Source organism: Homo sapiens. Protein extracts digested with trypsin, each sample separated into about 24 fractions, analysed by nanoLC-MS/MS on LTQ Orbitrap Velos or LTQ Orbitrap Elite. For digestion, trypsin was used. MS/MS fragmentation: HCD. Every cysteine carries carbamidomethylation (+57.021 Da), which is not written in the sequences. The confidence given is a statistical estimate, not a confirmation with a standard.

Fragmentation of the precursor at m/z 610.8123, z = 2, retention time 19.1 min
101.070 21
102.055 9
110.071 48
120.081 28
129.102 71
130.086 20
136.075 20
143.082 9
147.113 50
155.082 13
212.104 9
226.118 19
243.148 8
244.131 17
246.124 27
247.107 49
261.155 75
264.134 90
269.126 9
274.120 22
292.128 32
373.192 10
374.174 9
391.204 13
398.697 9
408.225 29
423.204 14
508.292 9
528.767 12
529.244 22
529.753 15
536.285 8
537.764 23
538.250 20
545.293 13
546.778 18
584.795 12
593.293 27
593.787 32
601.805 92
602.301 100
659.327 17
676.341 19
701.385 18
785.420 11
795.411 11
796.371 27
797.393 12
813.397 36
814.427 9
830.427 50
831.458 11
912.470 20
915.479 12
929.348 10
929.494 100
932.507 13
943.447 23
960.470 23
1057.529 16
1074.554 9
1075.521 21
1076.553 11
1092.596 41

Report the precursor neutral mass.
That works out to 1219.610 Da: (m/z − 1.00728) × 2.

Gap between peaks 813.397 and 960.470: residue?
The gap equals 147.073 and corresponds to phenylalanine (F), which has a residue mass of 147.068.

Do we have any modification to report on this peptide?
No, nothing to report.

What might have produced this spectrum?
QYVERHFNK [high, 99%]

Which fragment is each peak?
101.070 -> a1, 102.055 -> imm(E), 110.071 -> imm(H), 120.081 -> imm(F), 129.102 -> y1-H2O, 130.086 -> y1-NH3, 136.075 -> imm(Y), 147.113 -> y1, 244.131 -> y2-NH3, 261.155 -> y2, 264.134 -> a2, 274.120 -> b2-H2O, 292.128 -> b2, 373.192 -> b3-H2O, 374.174 -> b3-NH3, 408.225 -> y3, 529.244 -> b8-NH3^2+, 537.764 -> b8^2+, 546.778 -> y8^2+, 601.805 -> prec-H2O^2+, 602.301 -> prec-NH3^2+, 676.341 -> b5, 701.385 -> y5, 796.371 -> b6-NH3, 813.397 -> b6, 830.427 -> y6, 912.470 -> y7-NH3, 929.494 -> y7, 943.447 -> b7-NH3, 960.470 -> b7, 1074.554 -> y8-H2O, 1075.521 -> y8-NH3

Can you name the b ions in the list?
b2, b5, b6, b7 and b8.

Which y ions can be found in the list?
y1, y2, y3, y5, y6, y7 and y8.

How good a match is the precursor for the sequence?
The m/z calculates to 610.8122, so the error is +0.2 ppm.

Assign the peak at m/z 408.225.
The peak at m/z 408.225 is the ion y3, which here means the last 3 residues (FNK), charge 1+.